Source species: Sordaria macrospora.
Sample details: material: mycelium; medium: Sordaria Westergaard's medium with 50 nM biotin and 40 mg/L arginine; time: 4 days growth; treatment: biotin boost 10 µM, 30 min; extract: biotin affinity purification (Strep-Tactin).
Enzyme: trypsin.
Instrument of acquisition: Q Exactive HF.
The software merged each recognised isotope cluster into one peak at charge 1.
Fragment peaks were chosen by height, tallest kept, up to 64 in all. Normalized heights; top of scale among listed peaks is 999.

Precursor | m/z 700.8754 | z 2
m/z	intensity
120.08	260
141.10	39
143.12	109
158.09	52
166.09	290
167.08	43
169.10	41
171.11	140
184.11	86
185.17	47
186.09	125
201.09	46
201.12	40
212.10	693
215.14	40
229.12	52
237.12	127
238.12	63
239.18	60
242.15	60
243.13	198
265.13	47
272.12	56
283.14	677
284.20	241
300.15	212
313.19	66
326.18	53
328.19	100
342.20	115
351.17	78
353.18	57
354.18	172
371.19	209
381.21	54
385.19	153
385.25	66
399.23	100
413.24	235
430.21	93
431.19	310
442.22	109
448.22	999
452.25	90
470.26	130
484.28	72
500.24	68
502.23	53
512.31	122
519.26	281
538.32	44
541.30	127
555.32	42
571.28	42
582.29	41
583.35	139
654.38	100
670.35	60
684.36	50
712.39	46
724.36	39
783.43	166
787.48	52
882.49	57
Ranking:
- GLIEVAAEVAPNAF (confidence 0.99)
Modified residues: none; Chemical formula: C64H101N15O20; Monoisotopic mass: 1399.7347 Da; Precursor error: +1.1 ppm; Share of listed intensity explained: 77%; Protein: Malate dehydrogenase (SMACR_07106, A0A8S8ZPP0); Residues: 101-114; Termini: one end was not made by the enzyme
Fragment matches:
ion	m/z
y1	166.09
y2	237.12
y3	351.17
y4	448.22
y5	519.26
b2	171.11
b3	284.20
b4	413.24
b5	512.31
b6	583.35
b7	654.38
b8	783.43
b9	882.49
y4-H2O	430.21
y4-NH3	431.19
y5-NH3	502.23
a2	143.12
a4	385.25
int AP-CO	141.10
int NA-CO	158.09
int AP	169.10
int PN-CO	184.11
int NA	186.09
int AE	201.09
int PN	212.10
int IE-CO	215.14
int VAA	242.15
int IE	243.13
int AAE	272.12
int APN	283.14
int EVA	300.15
int IEV	342.20
int APNA	354.18
int EVAA	371.19
Imm-F	120.08